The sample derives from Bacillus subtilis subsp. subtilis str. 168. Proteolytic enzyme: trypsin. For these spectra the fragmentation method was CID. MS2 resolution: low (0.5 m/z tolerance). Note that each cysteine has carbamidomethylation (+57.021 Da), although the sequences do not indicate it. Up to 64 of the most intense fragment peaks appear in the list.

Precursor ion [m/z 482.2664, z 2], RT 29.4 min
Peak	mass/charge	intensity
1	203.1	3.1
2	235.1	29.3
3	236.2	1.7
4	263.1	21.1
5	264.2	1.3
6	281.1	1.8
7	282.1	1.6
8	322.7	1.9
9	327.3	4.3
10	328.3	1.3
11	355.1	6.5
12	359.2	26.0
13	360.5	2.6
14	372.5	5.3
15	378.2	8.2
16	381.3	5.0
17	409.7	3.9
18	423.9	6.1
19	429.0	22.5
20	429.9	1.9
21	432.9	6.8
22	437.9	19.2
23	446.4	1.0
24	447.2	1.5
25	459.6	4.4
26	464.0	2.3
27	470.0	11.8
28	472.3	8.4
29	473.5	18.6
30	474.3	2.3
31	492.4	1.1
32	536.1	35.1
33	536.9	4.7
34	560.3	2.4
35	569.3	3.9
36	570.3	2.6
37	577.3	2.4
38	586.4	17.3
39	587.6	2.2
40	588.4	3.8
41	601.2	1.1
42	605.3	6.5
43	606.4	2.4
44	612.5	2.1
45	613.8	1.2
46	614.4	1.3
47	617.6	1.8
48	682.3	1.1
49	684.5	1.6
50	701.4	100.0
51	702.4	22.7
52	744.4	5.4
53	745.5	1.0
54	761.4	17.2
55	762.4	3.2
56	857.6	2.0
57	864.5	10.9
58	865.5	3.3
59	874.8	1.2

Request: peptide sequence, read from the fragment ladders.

Precursor at m/z 482.2664 and 2+, hence neutral mass 962.518 Da.

y-ion series, C-terminus onward, starting at 19.018 (water plus a proton):
y2 203.1: +184.1 = a gap that could be A + L/I, or P + S
y3 359.2: +156.1 = R
y4 472.3: +113.1 = L/I
y5 586.4: +114.1 = N
y6 701.4: +115.0 = D
y7 864.5: +163.1 = Y
Difference between MH+ and the last y ion: 99.0 = V

b ions, from the N-terminus, starting at a proton (1.007):
b2 263.1: +262.1 = a gap that could be D + F, or D + M(+15.99), or M + M, or V + Y
b3 378.2: +115.1 = D
b5 605.3: +227.1 = a gap that could be A + R, or K/Q + V, or L/I + N
b6 761.4: +156.1 = R
Subtract the last b ion from the whole peptide (MH+, less water): 184.1 = a gap that could be A + L/I, or P + S

These steps get as far as VYDNLR{184.1}, leaving the gaps open. L is written for L/I.

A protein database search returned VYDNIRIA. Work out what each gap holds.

Gap 184.1 -> IA (184.121)
Its calculated mass is 962.519 Da, and the precursor gives 962.518.

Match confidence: very strong, 99%
Fragment matches: y6 at 701.4, a2 at 235.1, y3 at 359.2, y6 M+1 at 702.4, b2 at 263.1, b7++ at 437.9, p-H2O++ at 473.5, y5 at 586.4, b6 at 761.4, y7 at 864.5, y4 at 472.3, b3 at 378.2, y7++ at 432.9, b5 at 605.3, b6-NH3 at 744.4, y5-NH3 at 569.3, b5-NH3 at 588.4, y7 M+1 at 865.5, b6 M+1 at 762.4, y2 at 203.1, b5 M+1 at 606.4, a5 at 577.3, b4-H2O at 474.3, y5 M+1 at 587.6, b6-NH3 M+1 at 745.5